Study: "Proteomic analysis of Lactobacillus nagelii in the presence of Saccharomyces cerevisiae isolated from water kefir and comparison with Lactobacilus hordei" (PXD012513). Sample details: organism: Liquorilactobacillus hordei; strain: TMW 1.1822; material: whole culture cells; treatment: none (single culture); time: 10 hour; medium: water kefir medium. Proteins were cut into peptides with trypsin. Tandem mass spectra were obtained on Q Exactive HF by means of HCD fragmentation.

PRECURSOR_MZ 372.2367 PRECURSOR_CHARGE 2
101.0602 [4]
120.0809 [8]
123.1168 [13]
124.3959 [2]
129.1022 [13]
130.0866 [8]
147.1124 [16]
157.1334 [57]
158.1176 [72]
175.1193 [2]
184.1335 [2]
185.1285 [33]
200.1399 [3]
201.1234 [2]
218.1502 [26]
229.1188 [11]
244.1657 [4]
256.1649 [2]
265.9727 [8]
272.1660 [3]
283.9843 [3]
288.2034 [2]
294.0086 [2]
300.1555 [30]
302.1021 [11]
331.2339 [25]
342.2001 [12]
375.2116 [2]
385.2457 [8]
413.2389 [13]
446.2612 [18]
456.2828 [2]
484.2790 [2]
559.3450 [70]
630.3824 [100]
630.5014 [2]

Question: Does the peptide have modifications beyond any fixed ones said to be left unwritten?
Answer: Negative.

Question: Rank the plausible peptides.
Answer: IALDLAK 0.99

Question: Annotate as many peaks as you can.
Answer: 129.10 = y1-18 | 130.09 = y1-17 | 147.11 = y1 | 157.13 = a2 | 185.13 = b2 | 200.14 = y2-18 | 201.12 = y2-17 | 218.15 = y2 | 229.12 = internal-LD | 300.16 = internal-ALD | 331.23 = y3 | 342.20 = internal-LDL | 385.25 = a4 | 413.24 = b4 | 446.26 = y4 | 559.35 = y5 | 630.38 = y6

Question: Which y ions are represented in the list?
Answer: y1, y2, y3, y4, y5 and y6.

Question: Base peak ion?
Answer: m/z 630.3824, ion y6, the last 6 residues (ALDLAK), charge 1+.

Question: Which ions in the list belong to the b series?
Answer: b2 and b4.

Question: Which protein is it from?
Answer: 3-oxoacyl-ACP reductase (BSQ49_03350, A0A3Q8C929, Liquorilactobacillus hordei), residues 17 to 23.